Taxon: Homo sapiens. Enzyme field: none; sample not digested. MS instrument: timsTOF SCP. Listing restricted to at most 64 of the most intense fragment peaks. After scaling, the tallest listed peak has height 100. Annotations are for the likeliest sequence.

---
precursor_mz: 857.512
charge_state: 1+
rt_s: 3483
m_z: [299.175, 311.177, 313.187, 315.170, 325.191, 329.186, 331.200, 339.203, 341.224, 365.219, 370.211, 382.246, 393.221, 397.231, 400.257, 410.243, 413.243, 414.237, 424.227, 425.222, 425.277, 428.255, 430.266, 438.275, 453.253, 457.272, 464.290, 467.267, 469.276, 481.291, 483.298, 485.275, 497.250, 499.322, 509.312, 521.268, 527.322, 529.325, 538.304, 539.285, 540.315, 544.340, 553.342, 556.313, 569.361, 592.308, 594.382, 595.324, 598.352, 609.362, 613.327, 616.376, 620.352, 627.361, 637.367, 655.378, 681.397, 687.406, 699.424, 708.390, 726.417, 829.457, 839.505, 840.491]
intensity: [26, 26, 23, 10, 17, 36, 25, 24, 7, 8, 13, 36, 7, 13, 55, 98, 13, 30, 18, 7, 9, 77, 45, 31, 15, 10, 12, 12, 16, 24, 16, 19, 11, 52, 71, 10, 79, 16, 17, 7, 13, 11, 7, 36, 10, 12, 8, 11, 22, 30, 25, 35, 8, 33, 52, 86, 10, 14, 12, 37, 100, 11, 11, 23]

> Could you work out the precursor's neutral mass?
That works out to 856.505 Da: (m/z − 1.00728) × 1.

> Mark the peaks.
331.200 (y3+ +QAL), 430.266 (y4+ +V), 529.325 (y5+ +V), 616.376 (y6+ +S), 687.406 (y7+ +A), 329.186 (b4+), 428.255 (b5+ +V), 527.322 (b6+ +V), 655.378 (b7+ +Q), 726.417 (b8+ +A), 313.187 (y3-H2O+), 413.243 (y4-NH3+), 598.352 (y6-H2O+), 311.177 (b4-H2O+), 410.243 (b5-H2O+), 509.312 (b6-H2O+), 637.367 (b7-H2O+), 708.390 (b8-H2O+), 400.257 (a5+), 499.322 (a6+), 839.505 (precursor-H2O+), 840.491 (precursor-NH3+), 299.175 (internal VQA), 414.237 (internal SVVQ)

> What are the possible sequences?
1) GLASVVQAL: 0.99

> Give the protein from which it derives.
Serine/threonine-protein phosphatase 6 regulatory ankyrin repeat subunit C (ANKRD52, Q8NB46), residues 972 to 980.

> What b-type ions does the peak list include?
b4, b5, b6, b7 and b8.

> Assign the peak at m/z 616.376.
The signal at m/z 616.376 corresponds to y6+, namely the last 6 residues (SVVQAL), charge 1+.